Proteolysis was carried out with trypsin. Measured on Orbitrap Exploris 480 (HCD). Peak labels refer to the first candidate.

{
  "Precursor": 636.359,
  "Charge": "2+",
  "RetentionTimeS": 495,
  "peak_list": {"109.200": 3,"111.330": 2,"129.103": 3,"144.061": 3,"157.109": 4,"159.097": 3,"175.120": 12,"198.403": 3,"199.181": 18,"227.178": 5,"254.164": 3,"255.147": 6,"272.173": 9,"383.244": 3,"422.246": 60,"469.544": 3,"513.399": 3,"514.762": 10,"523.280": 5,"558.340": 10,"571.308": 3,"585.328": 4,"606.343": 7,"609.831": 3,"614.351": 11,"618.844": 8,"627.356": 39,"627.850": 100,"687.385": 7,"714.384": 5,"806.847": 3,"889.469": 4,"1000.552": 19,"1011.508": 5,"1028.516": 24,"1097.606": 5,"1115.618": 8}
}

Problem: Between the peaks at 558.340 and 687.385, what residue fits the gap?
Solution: It works out to 129.045, which fits glutamate (E) (residue mass 129.043).

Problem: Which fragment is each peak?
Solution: y1 (175.120) | y2 (272.173) | y5 (558.340) | y6 (687.385) | y7 2+ (422.246) | y9 2+ (523.280) | b2 (227.178) | b6 (714.384) | b9 (1000.552) | b10 (1097.606) | y1-H2O (157.109) | y2-H2O (254.164) | y2-NH3 (255.147) | y3-NH3 (383.244) | y9-NH3 (1028.516) | y9-NH3 2+ (514.762) | y10-NH3 2+ (571.308) | a2 (199.181) | p-H2O 2+ (627.356) | p-NH3 2+ (627.850)

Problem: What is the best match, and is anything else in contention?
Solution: LISDRETGKPR
Confidence: near certain, 99%

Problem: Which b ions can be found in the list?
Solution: b2, b6, b9 and b10.